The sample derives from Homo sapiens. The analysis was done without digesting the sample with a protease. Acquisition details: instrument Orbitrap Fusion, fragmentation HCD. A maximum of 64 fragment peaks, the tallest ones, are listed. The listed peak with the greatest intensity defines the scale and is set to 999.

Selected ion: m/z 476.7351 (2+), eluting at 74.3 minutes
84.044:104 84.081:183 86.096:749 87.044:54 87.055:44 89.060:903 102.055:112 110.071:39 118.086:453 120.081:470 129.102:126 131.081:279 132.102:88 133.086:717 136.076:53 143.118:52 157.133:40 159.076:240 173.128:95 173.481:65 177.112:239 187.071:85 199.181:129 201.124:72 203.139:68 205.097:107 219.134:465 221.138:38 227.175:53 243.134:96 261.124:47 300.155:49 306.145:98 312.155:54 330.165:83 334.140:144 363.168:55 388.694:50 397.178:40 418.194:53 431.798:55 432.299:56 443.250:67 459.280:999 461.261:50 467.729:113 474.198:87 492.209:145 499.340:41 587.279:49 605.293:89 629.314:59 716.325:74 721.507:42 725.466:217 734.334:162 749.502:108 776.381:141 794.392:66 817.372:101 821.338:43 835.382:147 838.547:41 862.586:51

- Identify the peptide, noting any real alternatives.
  1. SAFGEIETV (confident)

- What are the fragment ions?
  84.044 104 immonium E-18
84.081 183 n/a
86.096 749 immonium L/I
87.044 54 n/a
87.055 44 n/a
89.060 903 n/a
102.055 112 immonium E
110.071 39 n/a
118.086 453 y1
120.081 470 immonium F
129.102 126 n/a
131.081 279 a2
132.102 88 n/a
133.086 717 n/a
136.076 53 n/a
143.118 52 n/a
157.133 40 n/a
159.076 240 b2
173.128 95 n/a
173.481 65 n/a
177.112 239 n/a
187.071 85 internal-GE
199.181 129 n/a
201.124 72 y2-18
203.139 68 n/a
205.097 107 internal-FG
219.134 465 y2
221.138 38 n/a
227.175 53 n/a
243.134 96 internal-EI
261.124 47 n/a
300.155 49 internal-GEI
306.145 98 b3
312.155 54 n/a
330.165 83 y3-18
334.140 144 internal-FGE
363.168 55 b4
388.694 50 n/a
397.178 40 n/a
418.194 53 n/a
431.798 55 n/a
432.299 56 n/a
443.250 67 y4-18
459.280 999 n/a
461.261 50 y4
467.729 113 p-18^2+
474.198 87 b5-18
492.209 145 b5
499.340 41 n/a
587.279 49 b6-18
605.293 89 b6
629.314 59 y6-18
716.325 74 b7-18
721.507 42 n/a
725.466 217 n/a
734.334 162 b7
749.502 108 n/a
776.381 141 y7-18
794.392 66 y7
817.372 101 b8-18
821.338 43 n/a
835.382 147 b8
838.547 41 n/a
862.586 51 n/a
Looks chimeric with: LLGPRLVLA, 2+, precursor 476.32. Ions: y2 203.139, b2 227.175, y7 725.466, b7 749.502, y8 838.547, b8 862.586